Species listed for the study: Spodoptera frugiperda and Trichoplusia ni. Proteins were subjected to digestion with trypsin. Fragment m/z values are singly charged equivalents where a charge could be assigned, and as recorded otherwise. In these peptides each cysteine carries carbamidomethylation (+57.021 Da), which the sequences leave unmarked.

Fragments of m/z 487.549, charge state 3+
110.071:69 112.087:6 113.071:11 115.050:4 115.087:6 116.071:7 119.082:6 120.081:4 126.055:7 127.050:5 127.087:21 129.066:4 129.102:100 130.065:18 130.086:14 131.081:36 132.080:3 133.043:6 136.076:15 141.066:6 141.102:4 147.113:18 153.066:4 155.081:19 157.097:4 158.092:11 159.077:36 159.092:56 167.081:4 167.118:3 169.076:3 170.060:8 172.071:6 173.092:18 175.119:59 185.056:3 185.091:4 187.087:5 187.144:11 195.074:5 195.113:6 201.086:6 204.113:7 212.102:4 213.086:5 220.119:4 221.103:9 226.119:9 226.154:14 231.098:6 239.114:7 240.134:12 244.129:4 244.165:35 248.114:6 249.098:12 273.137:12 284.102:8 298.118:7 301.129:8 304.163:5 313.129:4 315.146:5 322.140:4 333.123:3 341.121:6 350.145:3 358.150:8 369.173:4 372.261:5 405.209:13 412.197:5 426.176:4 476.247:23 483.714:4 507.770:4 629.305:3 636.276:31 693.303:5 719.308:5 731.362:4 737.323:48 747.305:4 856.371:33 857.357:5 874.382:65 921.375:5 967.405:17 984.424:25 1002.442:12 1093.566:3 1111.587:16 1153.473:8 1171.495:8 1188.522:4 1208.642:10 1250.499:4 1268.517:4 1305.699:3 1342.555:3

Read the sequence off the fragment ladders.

In neutral form, the 3+ precursor at m/z 487.549 has a mass of 1459.625 Da.

The y ions, taken from the C-terminus, build up from water plus a proton (19.018):
y1 175.119: +156.101 = R
y2 304.163: +129.044 = E
y3 405.209: +101.046 = T
y4 476.247: +71.038 = A
y5 636.276: +160.029 = C(+57.02)
y6 737.323: +101.047 = T
y7 874.382: +137.059 = H
y8 1002.442: +128.060 = Q
y9 1188.522: +186.080 = W
Intact peptide (MH+) less the final y ion: 272.11 = residues left unassigned

From these steps alone: [272.11 Da]WQHTCATER.

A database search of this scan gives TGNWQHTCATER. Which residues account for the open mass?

272.11 Da is TGN, whose residues add up to 272.112.
The whole peptide comes to 1459.626 Da, against 1459.625 measured.

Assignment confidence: secure
Peak labels: immonium H (110.071); immonium R-NH3 (112.087); a2 (131.081); immonium C(cam) (133.043); b2-H2O (141.066); AT-H2O internal (155.081); y1-NH3 (158.092); b2 (159.077); immonium W (159.092); GN internal (172.071); AT internal (173.092); y1 (175.119); TE-H2O internal (213.086); HT-H2O internal (221.103); TE internal (231.098); HT internal (239.114); NW internal (301.129); y2 (304.163); WQ internal (315.146); TCA internal (333.123); GNW internal (358.150); y3 (405.209); y4 (476.247); y5 (636.276); y6-H2O (719.308); y6 (737.323); y7-H2O (856.371); y7-NH3 (857.357); y7 (874.382); y8-H2O (984.424); y8 (1002.442); y9-NH3 (1171.495); y9 (1188.522); b11-H2O (1268.517); y11-NH3 (1342.555)